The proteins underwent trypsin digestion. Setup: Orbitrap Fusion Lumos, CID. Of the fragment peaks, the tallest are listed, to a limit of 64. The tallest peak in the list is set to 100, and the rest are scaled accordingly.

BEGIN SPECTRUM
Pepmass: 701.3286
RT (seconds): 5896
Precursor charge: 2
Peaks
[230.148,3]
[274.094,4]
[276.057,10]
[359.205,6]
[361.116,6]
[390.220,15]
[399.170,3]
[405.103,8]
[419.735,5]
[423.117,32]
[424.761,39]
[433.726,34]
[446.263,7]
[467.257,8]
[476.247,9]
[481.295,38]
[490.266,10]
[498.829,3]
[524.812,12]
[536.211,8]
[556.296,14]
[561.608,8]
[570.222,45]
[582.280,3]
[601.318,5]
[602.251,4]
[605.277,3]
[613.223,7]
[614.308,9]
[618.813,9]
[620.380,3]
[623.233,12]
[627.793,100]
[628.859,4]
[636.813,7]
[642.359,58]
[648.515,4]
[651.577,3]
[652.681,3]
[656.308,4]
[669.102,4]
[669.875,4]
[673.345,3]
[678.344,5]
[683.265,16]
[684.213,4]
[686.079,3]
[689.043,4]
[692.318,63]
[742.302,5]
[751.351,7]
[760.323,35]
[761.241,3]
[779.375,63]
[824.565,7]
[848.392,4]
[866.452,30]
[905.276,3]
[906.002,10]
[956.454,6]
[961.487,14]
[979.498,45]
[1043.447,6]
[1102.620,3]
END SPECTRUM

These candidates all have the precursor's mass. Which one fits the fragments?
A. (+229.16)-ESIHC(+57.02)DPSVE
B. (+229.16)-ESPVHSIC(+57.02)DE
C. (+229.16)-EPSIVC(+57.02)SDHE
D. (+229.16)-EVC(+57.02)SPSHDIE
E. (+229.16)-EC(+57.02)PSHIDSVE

Answer: B
Match counts for b and y ions: 3 for A, 12 for B, 3 for C, 3 for D and 3 for E.

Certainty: 0.98
Peak assignments: y3 at 423.117; y4 at 536.211; y5 at 623.233; y6 at 760.323; y9 at 1043.447; b1 at 359.205; b4 at 642.359; b5^2 at 390.220; b6 at 866.452; b6^2 at 433.726; b7^2 at 490.266; b9^2 at 627.793; y3-H2O at 405.103; y6-H2O at 742.302; b9-H2O^2 at 618.813; p-H2O^2 at 692.318